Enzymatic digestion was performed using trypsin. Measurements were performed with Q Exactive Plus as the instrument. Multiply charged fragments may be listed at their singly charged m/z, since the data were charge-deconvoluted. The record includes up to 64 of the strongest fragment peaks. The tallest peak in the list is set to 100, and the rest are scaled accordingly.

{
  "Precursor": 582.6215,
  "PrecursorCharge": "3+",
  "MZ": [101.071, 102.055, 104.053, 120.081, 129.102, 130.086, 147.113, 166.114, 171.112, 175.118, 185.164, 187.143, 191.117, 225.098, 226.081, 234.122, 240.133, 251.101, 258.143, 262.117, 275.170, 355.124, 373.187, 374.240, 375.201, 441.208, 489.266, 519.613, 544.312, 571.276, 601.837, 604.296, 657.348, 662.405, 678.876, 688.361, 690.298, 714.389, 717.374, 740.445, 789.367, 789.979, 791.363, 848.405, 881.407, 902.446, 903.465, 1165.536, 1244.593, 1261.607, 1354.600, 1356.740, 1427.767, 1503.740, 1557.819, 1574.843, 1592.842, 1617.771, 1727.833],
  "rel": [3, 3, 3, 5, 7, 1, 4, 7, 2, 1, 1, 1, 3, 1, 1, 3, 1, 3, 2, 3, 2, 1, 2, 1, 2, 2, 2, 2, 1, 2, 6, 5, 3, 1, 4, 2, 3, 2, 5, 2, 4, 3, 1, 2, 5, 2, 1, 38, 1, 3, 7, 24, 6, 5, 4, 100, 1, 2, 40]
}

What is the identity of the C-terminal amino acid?
Lysine [K].

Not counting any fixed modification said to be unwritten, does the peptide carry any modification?
Negative.

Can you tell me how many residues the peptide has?
The peptide is 14 residues long.

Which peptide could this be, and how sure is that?
  QNELRQEMLDDVQK (prob. 99%)

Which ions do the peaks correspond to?
a1 101.071
imm. E 102.055
imm. M 104.053
y1-H2O 129.102
y1-NH3 130.086
y1 147.113
b2-H2O 225.098
b2-NH3 226.081
y2-NH3 258.143
y2 275.170
b3-NH3 355.124
y3 374.240
b7-NH3++ 441.208
y4 489.266
y5 604.296
y6 717.374
b13-H2O++ 791.363
y7 848.405
b7-NH3 881.407
y10-NH3 1244.593
y10 1261.607
b11-H2O 1354.600
y12 1503.740
y13 1617.771

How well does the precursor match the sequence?
Error in ppm: +0.7 (calculated m/z 582.6211).

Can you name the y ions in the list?
y1, y2, y3, y4, y5, y6, y7, y10, y12 and y13.